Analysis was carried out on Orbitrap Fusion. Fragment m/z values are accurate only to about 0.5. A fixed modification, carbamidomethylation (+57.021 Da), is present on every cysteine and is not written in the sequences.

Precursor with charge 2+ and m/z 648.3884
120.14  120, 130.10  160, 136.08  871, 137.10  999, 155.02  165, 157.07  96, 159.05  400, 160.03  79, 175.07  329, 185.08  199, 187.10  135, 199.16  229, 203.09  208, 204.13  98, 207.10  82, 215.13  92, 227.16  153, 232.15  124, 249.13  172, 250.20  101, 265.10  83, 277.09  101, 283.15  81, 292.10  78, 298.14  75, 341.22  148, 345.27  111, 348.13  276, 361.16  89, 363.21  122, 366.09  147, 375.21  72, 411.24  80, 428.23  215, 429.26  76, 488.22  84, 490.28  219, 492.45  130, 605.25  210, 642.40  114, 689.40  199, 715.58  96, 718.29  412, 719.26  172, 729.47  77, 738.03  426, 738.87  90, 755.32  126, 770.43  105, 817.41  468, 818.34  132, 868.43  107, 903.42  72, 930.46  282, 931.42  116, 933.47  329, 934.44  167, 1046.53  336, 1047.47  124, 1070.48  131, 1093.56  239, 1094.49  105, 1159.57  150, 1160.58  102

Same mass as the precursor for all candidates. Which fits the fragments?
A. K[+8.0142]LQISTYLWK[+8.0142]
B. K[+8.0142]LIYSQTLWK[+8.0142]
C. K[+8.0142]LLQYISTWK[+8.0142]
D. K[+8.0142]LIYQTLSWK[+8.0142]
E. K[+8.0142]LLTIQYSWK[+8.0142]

The answer is K[+8.0142]LIYQTLSWK[+8.0142], option D. The matched b and y ions number 6 for A, 8 for B, 9 for C, 12 for D and 10 for E.

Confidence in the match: 99%
Annotated peaks: 136.08 [imm(Y)] | 137.10 [y1-H2O] | 155.02 [y1] | 159.05 [imm(W)] | 232.15 [b2-H2O] | 341.22 [y2] | 345.27 [b3-H2O] | 363.21 [b3] | 411.24 [y3-NH3] | 428.23 [y3] | 429.26 [y3 isotope] | 642.40 [y5] | 755.32 [b6] | 770.43 [y6] | 868.43 [b7] | 933.47 [y7] | 934.44 [y7 isotope] | 1046.53 [y8] | 1047.47 [y8 isotope] | 1159.57 [y9] | 1160.58 [y9 isotope]